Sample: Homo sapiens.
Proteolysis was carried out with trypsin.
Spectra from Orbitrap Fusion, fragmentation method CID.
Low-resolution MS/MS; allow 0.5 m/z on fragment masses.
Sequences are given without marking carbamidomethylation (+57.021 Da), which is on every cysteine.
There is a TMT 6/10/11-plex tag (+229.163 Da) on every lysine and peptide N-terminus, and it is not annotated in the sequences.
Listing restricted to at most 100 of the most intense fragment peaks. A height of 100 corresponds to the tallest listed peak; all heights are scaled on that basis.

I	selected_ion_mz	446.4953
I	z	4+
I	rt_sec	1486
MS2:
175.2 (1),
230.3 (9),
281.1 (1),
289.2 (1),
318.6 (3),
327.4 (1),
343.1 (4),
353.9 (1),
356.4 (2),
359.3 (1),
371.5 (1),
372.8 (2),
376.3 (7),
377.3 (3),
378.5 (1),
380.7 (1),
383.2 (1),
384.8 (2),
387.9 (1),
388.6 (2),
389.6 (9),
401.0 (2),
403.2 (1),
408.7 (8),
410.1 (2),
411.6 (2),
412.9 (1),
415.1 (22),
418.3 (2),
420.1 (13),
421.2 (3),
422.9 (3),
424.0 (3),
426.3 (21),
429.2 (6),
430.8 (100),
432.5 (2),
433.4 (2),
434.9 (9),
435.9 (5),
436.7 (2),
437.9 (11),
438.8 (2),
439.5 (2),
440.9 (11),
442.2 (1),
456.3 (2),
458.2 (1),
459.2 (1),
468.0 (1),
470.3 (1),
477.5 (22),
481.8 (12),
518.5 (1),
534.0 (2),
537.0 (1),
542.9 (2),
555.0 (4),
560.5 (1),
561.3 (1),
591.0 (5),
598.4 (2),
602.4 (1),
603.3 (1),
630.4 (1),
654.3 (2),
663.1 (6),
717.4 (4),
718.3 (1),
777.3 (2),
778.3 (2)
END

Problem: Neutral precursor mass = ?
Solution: Applying (m/z − 1.00728) × 4 yields 1781.952 Da.

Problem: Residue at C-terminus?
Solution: Arginine, written R.

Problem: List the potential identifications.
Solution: ILM[+15.9949]NLHNNEAGRR (very strong)

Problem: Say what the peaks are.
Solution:
| m/z | ion |
|---|---|
| 230.3 | y4++ |
| 408.7 | y7++ |
| 477.5 | y8++ |
| 318.6 | y8+++ |
| 534.0 | y9++ |
| 591.0 | y10++ |
| 717.4 | b4 |
| 663.1 | b9++ |
| 718.3 | b4 13C |

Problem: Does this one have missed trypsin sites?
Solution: Missed cleavage count: 1; located after R12.

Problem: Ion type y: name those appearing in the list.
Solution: y4, y7, y8, y9 and y10.

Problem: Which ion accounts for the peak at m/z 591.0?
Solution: Assignment for m/z 591.0: y10++, i.e. the last 10 residues (NLHNNEAGRR), charge 2+.